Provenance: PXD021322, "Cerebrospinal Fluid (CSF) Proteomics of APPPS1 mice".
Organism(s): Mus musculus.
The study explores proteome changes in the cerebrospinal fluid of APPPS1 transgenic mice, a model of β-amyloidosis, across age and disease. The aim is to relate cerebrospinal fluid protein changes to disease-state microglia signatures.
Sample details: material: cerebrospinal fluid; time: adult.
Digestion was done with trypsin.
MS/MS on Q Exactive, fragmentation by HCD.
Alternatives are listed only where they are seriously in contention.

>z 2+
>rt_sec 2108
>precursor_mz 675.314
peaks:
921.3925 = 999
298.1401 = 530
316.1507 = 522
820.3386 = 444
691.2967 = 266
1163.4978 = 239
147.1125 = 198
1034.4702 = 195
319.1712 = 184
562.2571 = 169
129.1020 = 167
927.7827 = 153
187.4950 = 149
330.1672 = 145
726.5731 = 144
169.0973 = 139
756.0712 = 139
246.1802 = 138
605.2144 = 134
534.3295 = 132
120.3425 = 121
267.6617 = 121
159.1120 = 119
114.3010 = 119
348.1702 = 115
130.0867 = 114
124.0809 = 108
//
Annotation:
159.1120,a2+
169.0973,b2-H2O+
298.1401,b3-H2O+
316.1507,b3+
319.1712,y3+
330.1672,internal SEL
562.2571,y5+
691.2967,y6+
820.3386,y7+
921.3925,y8+
1034.4702,y9+
1163.4978,y10+
Best match: VSELTEEQDSGR 99%
Mods: none
Source protein: WAP, Kazal, immunoglobulin, Kunitz and NTR domain-containing protein 2 (Wfikkn2, Q7TQN3)
Measured neutral mass: 1348.613 Da
Stretches of unproven order: V1-S2, Q8-D9, S10-R12